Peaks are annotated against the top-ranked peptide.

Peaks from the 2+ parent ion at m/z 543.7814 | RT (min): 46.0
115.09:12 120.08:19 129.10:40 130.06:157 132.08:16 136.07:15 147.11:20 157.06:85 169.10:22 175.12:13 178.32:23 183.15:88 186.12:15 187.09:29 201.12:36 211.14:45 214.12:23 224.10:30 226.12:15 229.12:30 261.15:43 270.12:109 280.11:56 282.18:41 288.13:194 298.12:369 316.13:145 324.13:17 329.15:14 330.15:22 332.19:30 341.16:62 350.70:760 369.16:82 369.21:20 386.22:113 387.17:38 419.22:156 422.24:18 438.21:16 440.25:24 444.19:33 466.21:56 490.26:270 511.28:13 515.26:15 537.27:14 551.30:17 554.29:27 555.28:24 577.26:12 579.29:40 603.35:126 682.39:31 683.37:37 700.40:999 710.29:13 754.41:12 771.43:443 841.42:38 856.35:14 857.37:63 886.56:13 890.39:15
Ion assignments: 147.11 -> y1 +K, 261.15 -> y2 +N, 332.19 -> y3 +A, 419.22 -> y4 +S, 490.26 -> y5 +A, 603.35 -> y6 +L, 700.40 -> y7 +P, 350.70 -> y7++, 771.43 -> y8 +A, 386.22 -> y8++, 316.13 -> b2 +EW, 387.17 -> b3 +A, 129.10 -> y1-H2O, 682.39 -> y7-H2O, 683.37 -> y7-NH3, 754.41 -> y8-NH3, 298.12 -> b2-H2O, 369.16 -> b3-H2O, 466.21 -> b4-H2O, 579.29 -> b5-H2O, 288.13 -> a2, 169.10 -> int(AP), 183.15 -> int(PL-CO), 211.14 -> int(PL), 282.18 -> int(APL), 369.21 -> int(PLAS), 440.25 -> int(PLASA), 554.29 -> int(PLASAN)
Top candidate: EWAPLASANK
Estimated confidence: near certain, 99%
Molecular formula: C49H75N13O15 | Precursor error: -2.1 ppm | Matched intensity: 79% | Bond coverage: 8 of 9 | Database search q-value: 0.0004

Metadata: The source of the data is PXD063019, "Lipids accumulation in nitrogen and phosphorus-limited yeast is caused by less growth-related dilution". Species listed for the study: Yarrowia lipolytica and Rhodotorula toruloides. Recorded for this sample: strain: IFO0880; material: cells; method: label-free data-dependent acquisition, Orbitrap Fusion Lumos. Enzyme used for proteolysis: trypsin. Peptides were fragmented with HCD.